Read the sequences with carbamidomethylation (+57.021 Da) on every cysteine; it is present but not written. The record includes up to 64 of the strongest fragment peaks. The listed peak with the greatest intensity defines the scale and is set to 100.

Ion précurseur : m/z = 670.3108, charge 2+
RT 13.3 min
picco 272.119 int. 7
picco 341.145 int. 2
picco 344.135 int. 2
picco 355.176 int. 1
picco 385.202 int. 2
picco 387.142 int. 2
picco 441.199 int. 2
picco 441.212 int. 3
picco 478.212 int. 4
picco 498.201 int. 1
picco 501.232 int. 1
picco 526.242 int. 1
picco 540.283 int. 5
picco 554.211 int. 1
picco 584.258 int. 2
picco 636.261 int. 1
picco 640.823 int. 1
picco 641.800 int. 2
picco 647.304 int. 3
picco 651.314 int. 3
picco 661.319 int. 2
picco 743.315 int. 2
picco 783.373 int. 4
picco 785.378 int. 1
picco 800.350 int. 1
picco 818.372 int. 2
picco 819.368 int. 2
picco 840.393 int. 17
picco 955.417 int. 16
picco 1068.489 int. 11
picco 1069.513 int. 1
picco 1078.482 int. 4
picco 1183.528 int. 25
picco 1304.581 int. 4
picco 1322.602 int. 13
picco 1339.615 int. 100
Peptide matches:
  GVDLDGNEVERH (99%)
PTMs: none; Calculated mass: 1338.6164 Da; Matched intensity: 82%; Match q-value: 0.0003; Peptide ends: one end was not made by the enzyme; Residues whose order the peaks leave open: N7-E8, E10-H12
Identified fragments:
441.21: y3
540.28: y4
783.37: y6
840.39: y7
955.42: y8
478.21: y8²⁺
1068.49: y9
1183.53: y10
641.80: y11²⁺
272.12: b3
385.20: b4
800.35: b8
651.31: y5-H2O
526.24: y9-NH3²⁺
584.26: b11-NH3²⁺
661.32: parent-H2O²⁺
1339.62: parent

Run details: Proteins were proteolysed with trypsin.